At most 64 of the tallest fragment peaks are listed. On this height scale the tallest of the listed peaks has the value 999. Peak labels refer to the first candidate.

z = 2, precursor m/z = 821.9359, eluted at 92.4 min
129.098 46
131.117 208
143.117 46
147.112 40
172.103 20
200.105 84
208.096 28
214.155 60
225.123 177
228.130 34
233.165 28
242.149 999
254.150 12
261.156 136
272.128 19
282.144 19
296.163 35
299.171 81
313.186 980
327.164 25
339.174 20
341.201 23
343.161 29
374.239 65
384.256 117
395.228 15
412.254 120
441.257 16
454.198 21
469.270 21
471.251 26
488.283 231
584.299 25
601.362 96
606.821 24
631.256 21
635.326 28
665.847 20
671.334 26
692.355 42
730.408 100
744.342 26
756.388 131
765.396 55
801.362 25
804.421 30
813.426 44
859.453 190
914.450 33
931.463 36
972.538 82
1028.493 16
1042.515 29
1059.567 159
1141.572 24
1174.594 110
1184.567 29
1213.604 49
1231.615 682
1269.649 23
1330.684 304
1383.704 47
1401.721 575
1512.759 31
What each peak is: b(2) (242.149); b(3) (313.186); y(11) (1231.615); y(13) (1401.721); y(12) (1330.684); y(4) (488.283); y(7) (859.453); b(2)-NH3 (225.123); y(9) (1059.567); y(2) (261.156); y(14)-H2O²⁺ (756.388); b(4) (412.254); y(10) (1174.594); y(6) (730.408); y(5) (601.362); int(QA) (200.105); y(8) (972.538); int(QAV) (299.171); y(3) (374.239); a(2) (214.155); y(14)²⁺ (765.396); y(11)-H2O (1213.604); y(13)-H2O (1383.704); p-NH3²⁺ (813.426); y(13)-H2O²⁺ (692.355); y(1) (147.112); b(3)-NH3 (296.163); y(14)-NH3 (1512.759); int(AVGD) (343.161); b(10) (1042.515); y(4)-NH3 (471.251); b(7) (671.334); b(6) (584.299); b(5) (469.270); y(12)²⁺ (665.847); b(4)-NH3 (395.228)
Leading candidate: IQAVGDSIEEINLNK, probability 99%
Modifications: none | Share of listed intensity explained: 86% | Measured neutral mass: 1641.857 Da | Order not shown by the fragments: none

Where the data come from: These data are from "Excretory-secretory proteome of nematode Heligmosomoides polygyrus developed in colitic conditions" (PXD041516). Taxon: Heligmosomoides polygyrus bakeri. L4 larvae collected 6 days post infection, cultured in vitro by sex; excretory-secretory proteins trypsin digested; LC-MS/MS on LTQ Orbitrap Elite (HCD); Mascot search against NCBInr Nematoda. Sample details: material: excretory-secretory products; time: L4 stage (6 days post infection). Digestion of the proteins employed trypsin. Instrument for these spectra: LTQ Orbitrap Elite.